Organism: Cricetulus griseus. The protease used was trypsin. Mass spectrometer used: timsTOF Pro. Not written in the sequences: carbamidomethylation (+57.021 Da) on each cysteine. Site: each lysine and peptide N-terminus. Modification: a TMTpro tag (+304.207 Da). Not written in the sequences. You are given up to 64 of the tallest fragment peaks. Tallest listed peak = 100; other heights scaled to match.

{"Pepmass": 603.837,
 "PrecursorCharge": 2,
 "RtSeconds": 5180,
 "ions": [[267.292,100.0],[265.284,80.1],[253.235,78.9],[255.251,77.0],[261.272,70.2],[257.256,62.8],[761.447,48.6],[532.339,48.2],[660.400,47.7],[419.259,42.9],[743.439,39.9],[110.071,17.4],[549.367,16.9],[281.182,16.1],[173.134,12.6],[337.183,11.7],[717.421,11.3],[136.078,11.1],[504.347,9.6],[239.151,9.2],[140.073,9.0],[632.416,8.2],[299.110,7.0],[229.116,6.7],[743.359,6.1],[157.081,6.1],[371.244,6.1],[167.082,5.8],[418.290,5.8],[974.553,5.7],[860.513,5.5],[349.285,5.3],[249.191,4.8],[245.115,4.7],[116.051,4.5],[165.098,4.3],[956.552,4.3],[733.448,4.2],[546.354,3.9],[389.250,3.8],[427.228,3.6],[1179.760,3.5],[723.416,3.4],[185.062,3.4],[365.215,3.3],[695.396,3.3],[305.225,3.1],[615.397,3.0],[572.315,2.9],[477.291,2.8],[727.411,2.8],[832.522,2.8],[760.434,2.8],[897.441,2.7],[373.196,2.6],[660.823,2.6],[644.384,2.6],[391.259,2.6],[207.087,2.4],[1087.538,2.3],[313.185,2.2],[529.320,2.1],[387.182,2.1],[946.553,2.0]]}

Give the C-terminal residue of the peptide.
Aspartate (D).

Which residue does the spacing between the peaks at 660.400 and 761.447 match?
The gap amounts to 101.047; the matching residue is threonine (T) at residue mass 101.048.

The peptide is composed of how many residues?
Residue count: 8.

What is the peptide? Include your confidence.
NLQTVNVD - 95%

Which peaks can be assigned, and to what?
313.185 [int VNV], 391.259 [a1], 419.259 [b1], 504.347 [a2], 532.339 [b2], 660.400 [b3], 733.448 [a4], 743.439 [b4-H2O], 761.447 [b4], 832.522 [a5], 860.513 [b5], 956.552 [b6-H2O], 974.553 [b6]

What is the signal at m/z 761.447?
Identity of m/z 761.447: b4 - the first 4 residues (NLQT), charge 1+.

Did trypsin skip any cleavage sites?
Zero missed sites.

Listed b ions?
b1, b2, b3, b4, b5 and b6.